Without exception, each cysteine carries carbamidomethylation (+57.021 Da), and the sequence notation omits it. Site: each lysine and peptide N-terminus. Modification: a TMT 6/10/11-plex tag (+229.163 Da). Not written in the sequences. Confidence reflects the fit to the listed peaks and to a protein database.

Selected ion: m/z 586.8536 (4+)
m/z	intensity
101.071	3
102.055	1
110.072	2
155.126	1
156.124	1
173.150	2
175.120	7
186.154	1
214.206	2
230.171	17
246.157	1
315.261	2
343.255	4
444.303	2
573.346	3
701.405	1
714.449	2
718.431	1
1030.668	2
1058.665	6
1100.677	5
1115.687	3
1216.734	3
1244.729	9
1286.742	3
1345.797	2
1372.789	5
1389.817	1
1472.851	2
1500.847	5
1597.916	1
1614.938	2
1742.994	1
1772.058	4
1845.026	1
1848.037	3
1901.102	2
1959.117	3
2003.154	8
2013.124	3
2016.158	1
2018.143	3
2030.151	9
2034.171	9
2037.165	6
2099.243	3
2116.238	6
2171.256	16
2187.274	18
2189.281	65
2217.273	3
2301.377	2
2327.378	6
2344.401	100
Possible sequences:
1. LTEQKGEQQIQKAR (0.99)
Modified residues: only the fixed ones
Chemical formula: C93[13C]12H181N26[15N]3O30
Precursor error: +0.4 ppm
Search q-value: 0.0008
Protein match: FACT complex subunit SPT16 (SUPT16H, Q9Y5B9)
Residues: 493-506
Protein's organism: Homo sapiens
Neutral mass: 2343.385 Da
Residues the ladder does not order: I10-K12
Explained peaks: 175.120: y1 +R, 246.157: y2 +A, 1100.677: y7, 1286.742: y9 +GE, 1772.058: y11 +QK, 1901.102: y12 +E, 343.255: b1 +L, 444.303: b2 +T, 573.346: b3 +E, 701.405: b4 +Q, 1058.665: b5 +K, 1115.687: b6 +G, 1244.729: b7 +E, 1372.789: b8 +Q, 1500.847: b9 +Q, 2099.243: b12 +IQK, 714.449: y4-17, 315.261: a1, 1030.668: a5, 1216.734: a7, 1472.851: a9, 2344.401: precursor, 101.071: Imm-Q, 102.055: Imm-E, 230.171: whole tag

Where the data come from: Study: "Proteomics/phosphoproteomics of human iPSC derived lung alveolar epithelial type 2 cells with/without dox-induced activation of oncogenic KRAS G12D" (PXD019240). Source organism: Homo sapiens. Experimental condition: strain: iPSC line with NKX2-1 GFP and SFTPC tdTomato reporters; material: iPSC-derived alveolar epithelial type 2 cells; genotype: doxycycline-inducible KRAS G12D in AAVS1; extract: whole proteome; tmt mix: doxycycline vs vehicle. Proteins were digested with trypsin. Instrument: Q Exactive HF-X. Fragment peaks have been charge-reduced to 1+ wherever their charge could be determined.